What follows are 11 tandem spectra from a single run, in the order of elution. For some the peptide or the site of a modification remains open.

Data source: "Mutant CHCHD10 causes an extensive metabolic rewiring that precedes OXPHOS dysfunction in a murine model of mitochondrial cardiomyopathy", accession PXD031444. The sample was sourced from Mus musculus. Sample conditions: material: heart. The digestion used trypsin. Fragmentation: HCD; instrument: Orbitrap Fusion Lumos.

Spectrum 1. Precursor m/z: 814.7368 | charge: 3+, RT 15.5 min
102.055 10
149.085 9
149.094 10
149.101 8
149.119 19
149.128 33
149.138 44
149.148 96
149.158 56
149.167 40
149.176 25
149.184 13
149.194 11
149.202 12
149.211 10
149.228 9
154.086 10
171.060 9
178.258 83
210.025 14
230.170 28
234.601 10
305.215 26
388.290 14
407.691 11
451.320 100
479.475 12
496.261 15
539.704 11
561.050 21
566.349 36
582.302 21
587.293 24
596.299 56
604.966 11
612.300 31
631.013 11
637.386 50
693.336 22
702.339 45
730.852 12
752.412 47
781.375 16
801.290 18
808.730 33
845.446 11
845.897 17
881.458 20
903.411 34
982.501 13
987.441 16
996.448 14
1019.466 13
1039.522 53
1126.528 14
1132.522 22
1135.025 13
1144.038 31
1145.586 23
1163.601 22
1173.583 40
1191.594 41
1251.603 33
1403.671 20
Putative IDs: unidentified

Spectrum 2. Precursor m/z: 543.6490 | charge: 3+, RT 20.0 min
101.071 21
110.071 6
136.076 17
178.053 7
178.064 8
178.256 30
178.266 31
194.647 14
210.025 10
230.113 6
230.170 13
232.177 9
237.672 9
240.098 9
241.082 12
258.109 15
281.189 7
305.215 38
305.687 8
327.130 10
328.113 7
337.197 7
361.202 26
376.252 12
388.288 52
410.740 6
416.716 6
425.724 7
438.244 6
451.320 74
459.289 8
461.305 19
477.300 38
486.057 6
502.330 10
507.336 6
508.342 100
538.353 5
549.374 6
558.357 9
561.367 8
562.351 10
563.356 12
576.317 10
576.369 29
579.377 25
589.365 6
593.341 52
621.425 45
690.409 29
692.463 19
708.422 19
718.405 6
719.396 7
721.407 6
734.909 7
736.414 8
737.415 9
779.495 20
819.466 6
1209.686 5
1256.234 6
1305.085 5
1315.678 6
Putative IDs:
- C[Carbamidomethyl]K[TMTpro]QESALGK[TMTpro] (99%)
Molecular formula: C57[13C]14H123N15[15N]4O21S
Share of listed intensity explained: 43%
Identified fragments:
* 508.342 = y2
* 451.320 = y1
* 593.341 = b2
* 621.425 = y3
* 305.215 = intact tag
* 690.409 = internal K[TMTpro]QE
* 361.202 = b3++
* 101.071 = immonium Q
* 779.495 = y5
* 692.463 = y4
* 576.317 = b2-NH3
* 425.724 = b4++
* 416.716 = b4-H2O++

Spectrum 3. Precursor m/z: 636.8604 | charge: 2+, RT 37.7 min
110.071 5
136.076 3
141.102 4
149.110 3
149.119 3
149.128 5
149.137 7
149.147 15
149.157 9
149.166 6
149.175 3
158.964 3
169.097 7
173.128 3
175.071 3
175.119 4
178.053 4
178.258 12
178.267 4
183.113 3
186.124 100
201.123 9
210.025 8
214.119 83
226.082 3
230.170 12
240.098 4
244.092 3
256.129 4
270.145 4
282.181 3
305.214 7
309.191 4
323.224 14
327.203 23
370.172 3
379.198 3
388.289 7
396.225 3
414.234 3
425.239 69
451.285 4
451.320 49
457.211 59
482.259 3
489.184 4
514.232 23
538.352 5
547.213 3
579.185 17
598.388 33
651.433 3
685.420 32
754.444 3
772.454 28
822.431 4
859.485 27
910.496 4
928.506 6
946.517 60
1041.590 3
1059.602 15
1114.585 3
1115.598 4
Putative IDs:
- NVISSSSFK[TMTpro] (99%)
Molecular formula: C50[13C]7H94N12[15N]2O18
Share of listed intensity explained: 57%
Identified fragments:
* 186.124 = a2
* 214.119 = b2
* 946.517 = y6
* 451.320 = y1
* 598.388 = y2
* 685.420 = y3
* 772.454 = y4
* 859.485 = y5
* 327.203 = b3
* 1059.602 = y7
* 201.123 = internal IS
* 305.214 = intact tag
* 928.506 = y6-H2O
* 309.191 = b3-H2O
* 1041.590 = y7-H2O
* 396.225 = b4-H2O
* 414.234 = b4
* 175.071 = internal SS
* 754.444 = y4-H2O
* 173.128 = internal IS-CO
* 183.113 = internal IS-H2O

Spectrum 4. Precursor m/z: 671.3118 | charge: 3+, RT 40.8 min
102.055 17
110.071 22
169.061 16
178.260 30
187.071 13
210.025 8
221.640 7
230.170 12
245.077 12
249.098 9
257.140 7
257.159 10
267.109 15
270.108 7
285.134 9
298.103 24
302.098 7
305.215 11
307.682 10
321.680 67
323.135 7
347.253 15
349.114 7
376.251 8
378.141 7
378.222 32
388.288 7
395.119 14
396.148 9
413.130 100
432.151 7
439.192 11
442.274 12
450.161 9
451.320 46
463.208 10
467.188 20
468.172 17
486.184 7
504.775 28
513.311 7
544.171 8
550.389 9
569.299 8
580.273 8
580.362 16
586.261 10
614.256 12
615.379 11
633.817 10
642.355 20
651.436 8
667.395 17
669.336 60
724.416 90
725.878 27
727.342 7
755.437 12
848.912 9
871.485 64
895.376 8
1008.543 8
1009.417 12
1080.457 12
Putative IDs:
- EGEDMIAEEHFGSEK[TMTpro] (99%)
Molecular formula: C79[13C]7H131N19[15N]2O32S
Share of listed intensity explained: 60%
Identified fragments:
* 413.130 = b4-H2O
* 724.416 = y4
* 871.485 = y5
* 669.336 = y9++
* 451.320 = y1
* 504.775 = y6++
* 725.878 = y10++
* 298.103 = b3-H2O
* 110.071 = immonium H
* 467.188 = internal AEEH
* 102.055 = a1
* 667.395 = y3
* 169.061 = b2-H2O
* 580.362 = y2
* 267.109 = internal EH
* 187.071 = b2
* 245.077 = internal ED
* 305.215 = intact tag
* 633.817 = y8++
* 848.912 = y12++
* 396.148 = internal EEH
* 285.134 = internal HF
* 249.098 = internal EH-H2O
* 1008.543 = y6
* 544.171 = b5-H2O
* 569.299 = y7++
* 257.140 = internal HF-CO
* 302.098 = internal GED
* 378.141 = internal EEH-H2O

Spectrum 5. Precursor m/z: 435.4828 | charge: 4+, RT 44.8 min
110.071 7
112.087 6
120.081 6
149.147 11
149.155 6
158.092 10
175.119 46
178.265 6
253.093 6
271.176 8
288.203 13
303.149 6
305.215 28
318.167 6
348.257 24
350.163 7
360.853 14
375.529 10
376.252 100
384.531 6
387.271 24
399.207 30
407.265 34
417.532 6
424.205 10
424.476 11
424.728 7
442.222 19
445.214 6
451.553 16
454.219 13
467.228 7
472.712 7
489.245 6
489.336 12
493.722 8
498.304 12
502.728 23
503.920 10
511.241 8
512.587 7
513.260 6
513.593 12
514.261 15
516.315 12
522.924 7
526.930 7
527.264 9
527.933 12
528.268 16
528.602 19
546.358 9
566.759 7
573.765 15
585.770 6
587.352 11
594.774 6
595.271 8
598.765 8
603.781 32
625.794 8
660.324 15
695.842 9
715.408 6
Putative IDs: none found

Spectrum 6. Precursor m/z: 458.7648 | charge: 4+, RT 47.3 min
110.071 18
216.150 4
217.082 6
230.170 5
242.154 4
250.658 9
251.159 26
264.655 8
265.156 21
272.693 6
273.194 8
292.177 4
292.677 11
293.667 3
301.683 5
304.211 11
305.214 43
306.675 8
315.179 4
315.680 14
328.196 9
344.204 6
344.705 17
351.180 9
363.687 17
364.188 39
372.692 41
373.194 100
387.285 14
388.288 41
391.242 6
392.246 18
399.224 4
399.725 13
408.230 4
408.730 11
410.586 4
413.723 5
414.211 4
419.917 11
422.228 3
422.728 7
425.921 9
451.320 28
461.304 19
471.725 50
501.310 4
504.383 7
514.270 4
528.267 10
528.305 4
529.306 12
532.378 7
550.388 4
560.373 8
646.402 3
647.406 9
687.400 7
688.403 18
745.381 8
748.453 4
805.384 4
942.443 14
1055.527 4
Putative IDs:
- HLREYQDLLNVK[TMTpro] (75%)
Identified fragments:
* 471.725 = b7++
* 305.214 = intact tag
* 451.320 = y1
* 110.071 = immonium H
* 942.443 = b7
* 528.267 = b8++
* 647.406 = y3-NH3
* 532.378 = y2-H2O
* 414.211 = b6++
* 1055.527 = b8
* 550.388 = y2

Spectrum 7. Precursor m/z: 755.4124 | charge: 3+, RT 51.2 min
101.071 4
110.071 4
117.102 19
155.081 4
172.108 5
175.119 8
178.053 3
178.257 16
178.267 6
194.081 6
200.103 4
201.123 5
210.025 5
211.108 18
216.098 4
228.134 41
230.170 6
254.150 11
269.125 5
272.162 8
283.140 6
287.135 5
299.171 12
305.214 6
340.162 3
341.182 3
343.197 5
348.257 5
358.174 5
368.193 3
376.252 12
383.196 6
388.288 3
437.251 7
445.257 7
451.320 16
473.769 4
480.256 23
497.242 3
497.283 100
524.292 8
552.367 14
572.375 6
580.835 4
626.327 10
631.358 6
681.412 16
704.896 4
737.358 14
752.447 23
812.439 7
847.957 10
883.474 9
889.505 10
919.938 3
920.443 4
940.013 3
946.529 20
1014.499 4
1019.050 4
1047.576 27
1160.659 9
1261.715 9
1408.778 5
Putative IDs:
- VQASLAANTFTITGHAETK[TMTpro] (99%)
Molecular formula: C93[13C]7H163N25[15N]2O32
Share of listed intensity explained: 56%
Identified fragments:
* 228.134 = b2
* 1047.576 = y7
* 752.447 = y4
* 946.529 = y6
* 211.108 = b2-NH3
* 451.320 = y1
* 681.412 = y3
* 552.367 = y2
* 299.171 = b3
* 254.150 = internal ASL-H2O
* 889.505 = y5
* 847.957 = y13++
* 883.474 = y14++
* 1261.715 = y9
* 1160.659 = y8
* 524.292 = y7++
* 272.162 = internal ASL
* 812.439 = y12++
* 445.257 = y5++
* 305.214 = intact tag
* 631.358 = y9++
* 269.125 = internal QAS-H2O
* 1408.778 = y10
* 201.123 = internal SL
* 287.135 = internal QAS
* 172.108 = internal QA-CO
* 343.197 = internal ASLA
* 358.174 = internal AANT
* 704.896 = y10++
* 200.103 = internal QA
* 1019.050 = y17++
* 101.071 = immonium Q
* 216.098 = internal NT
* 473.769 = y6++
* 580.835 = y8++
* 110.071 = immonium H
* 940.013 = y15++
* 368.193 = b4-H2O

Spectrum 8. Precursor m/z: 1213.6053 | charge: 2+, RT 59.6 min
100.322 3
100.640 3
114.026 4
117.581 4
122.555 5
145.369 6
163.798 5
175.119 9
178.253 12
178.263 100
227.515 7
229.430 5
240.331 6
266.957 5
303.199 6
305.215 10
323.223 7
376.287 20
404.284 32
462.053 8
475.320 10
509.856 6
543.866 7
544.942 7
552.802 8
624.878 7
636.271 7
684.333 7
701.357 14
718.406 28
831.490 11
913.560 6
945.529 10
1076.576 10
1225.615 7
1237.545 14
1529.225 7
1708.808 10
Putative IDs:
- [TMTpro]-VAGADINMLSSC[Carbamidomethyl]TTPQEATR (90%)
Molecular formula: C93[13C]7H169N27[15N]2O36S2
Share of listed intensity explained: 43%
Specificity: one end was not made by the enzyme
Identified fragments:
* 404.284 = b1
* 718.406 = b5
* 376.287 = a1
* 701.357 = y6
* 1237.545 = y11
* 831.490 = b6
* 475.320 = b2
* 1076.576 = b8
* 945.529 = b7
* 305.215 = intact tag
* 1708.808 = y15
* 175.119 = y1
* 684.333 = y6-NH3

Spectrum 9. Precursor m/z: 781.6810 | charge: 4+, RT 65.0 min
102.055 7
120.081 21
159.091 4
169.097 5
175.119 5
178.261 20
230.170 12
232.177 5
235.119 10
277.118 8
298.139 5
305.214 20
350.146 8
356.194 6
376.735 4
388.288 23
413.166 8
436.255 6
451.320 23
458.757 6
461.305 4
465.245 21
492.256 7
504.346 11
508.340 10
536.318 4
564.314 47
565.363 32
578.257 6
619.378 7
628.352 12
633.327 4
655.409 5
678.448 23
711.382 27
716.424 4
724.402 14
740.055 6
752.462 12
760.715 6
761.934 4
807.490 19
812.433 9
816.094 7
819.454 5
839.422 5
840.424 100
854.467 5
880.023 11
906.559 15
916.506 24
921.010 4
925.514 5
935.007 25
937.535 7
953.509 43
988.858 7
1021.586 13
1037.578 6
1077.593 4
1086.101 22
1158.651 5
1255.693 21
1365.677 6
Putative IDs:
- [TMTpro]-C[Carbamidomethyl]VFELPAEN[Deamidated]AK[TMTpro]PHDVEINK[TMTpro] (98%)
Molecular formula: C121[13C]21H226N28[15N]6O41S
Share of listed intensity explained: 80%
Identified fragments:
* 840.424 = b4
* 564.314 = b2
* 953.509 = b5
* 565.363 = y2
* 711.382 = b3
* 935.007 = b11++
* 916.506 = internal PAEN[Deamidated]AK[TMTpro]
* 678.448 = y3
* 451.320 = y1
* 1086.101 = y14++
* 120.081 = immonium F
* 465.245 = b1
* 1255.693 = y8
* 305.214 = intact tag
* 807.490 = y4
* 906.559 = y5
* 724.402 = y14+++
* 1021.586 = y6
* 628.352 = y8++
* 880.023 = y10++
* 504.346 = internal AK[TMTpro]
* 235.119 = internal PH
* 812.433 = a4
* 413.166 = internal PAEN[Deamidated]
* 277.118 = internal FE
* 350.146 = internal PHD
* 619.378 = internal N[Deamidated]AK[TMTpro]
* 937.535 = y11++
* 102.055 = immonium E
* 816.094 = b16+++
* 1037.578 = y13++
* 740.055 = b14+++
* 1365.677 = b9
* 578.257 = internal PHDVE
* 1158.651 = y7
* 925.514 = a5
* 169.097 = internal PA
* 298.139 = internal PAE
* 1077.593 = y14-NH3++
* 716.424 = internal N[Deamidated]AK[TMTpro]P
* 536.318 = a2

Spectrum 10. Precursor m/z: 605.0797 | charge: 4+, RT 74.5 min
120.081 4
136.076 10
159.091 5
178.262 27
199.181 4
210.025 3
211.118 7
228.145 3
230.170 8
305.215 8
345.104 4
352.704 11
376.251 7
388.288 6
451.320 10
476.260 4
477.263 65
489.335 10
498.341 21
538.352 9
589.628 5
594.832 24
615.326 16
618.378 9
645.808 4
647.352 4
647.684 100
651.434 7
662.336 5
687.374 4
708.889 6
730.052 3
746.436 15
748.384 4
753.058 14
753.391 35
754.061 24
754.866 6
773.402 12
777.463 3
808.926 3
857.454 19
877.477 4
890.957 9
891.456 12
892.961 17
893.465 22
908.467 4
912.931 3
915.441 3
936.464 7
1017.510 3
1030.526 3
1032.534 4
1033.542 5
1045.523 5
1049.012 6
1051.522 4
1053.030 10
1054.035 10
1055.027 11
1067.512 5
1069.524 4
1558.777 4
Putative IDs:
- [TMTpro]-GDARPAEIDSLWEISK[TMTpro] + a sodium ion in place of a proton (+21.982 Da) (site open) (90%)
Identified fragments:
* 647.684 = y14+++
* 477.263 = b2
* 594.832 = y7++
* 857.454 = y12++
* 615.326 = b9++
* 773.402 = y10++
* 352.704 = b4++
* 451.320 = y1
* 538.352 = y2
* 305.215 = intact tag
* 651.434 = y3
* 708.889 = y9++
* 159.091 = immonium W
* 687.374 = b4-NH3
* 228.145 = internal AR
* 808.926 = y11++

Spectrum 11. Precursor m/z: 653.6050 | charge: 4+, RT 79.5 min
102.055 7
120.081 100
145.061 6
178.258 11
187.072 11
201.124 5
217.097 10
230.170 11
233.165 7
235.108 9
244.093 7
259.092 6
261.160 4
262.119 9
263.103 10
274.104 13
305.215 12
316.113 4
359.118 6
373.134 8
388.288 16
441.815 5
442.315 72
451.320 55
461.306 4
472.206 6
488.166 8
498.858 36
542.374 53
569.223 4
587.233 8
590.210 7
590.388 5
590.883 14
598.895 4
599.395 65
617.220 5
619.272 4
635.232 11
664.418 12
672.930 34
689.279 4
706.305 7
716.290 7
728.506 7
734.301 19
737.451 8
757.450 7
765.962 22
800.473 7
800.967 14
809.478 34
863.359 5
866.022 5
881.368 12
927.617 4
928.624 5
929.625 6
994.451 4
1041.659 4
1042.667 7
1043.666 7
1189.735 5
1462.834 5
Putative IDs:
- FDGGEEVFLSGEFNSLK[TMTpro]K[TMTpro] (99%)
Molecular formula: C107[13C]14H185N23[15N]4O36
Share of listed intensity explained: 83%
Identified fragments:
* 120.081 = immonium F
* 442.315 = y2++
* 599.395 = y5++
* 451.320 = y1
* 542.374 = y4++
* 498.858 = y3++
* 809.478 = y9++
* 672.930 = y6++
* 765.962 = y8++
* 734.301 = b7
* 590.883 = y5-NH3++
* 800.967 = y9-NH3++
* 274.104 = internal SGE
* 664.418 = y6-NH3++
* 305.215 = intact tag
* 881.368 = b8
* 635.232 = b6
* 187.072 = internal GE
* 263.103 = b2
* 235.108 = a2
* 262.119 = internal FN
* 737.451 = y7++
* 373.134 = internal GGEE
* 757.450 = y8-NH3++
* 102.055 = immonium E
* 716.290 = b7-H2O
* 233.165 = internal FL-CO
* 706.305 = a7
* 800.473 = y9-H2O++
* 244.093 = internal GGE
* 259.092 = internal EE
* 359.118 = internal DGGE
* 145.061 = internal SG
* 866.022 = y10++
* 863.359 = b8-H2O
* 617.220 = b6-H2O
* 201.124 = internal LS
* 590.388 = y5-H2O++
* 261.160 = internal FL
* 316.113 = internal GEE
* 994.451 = b9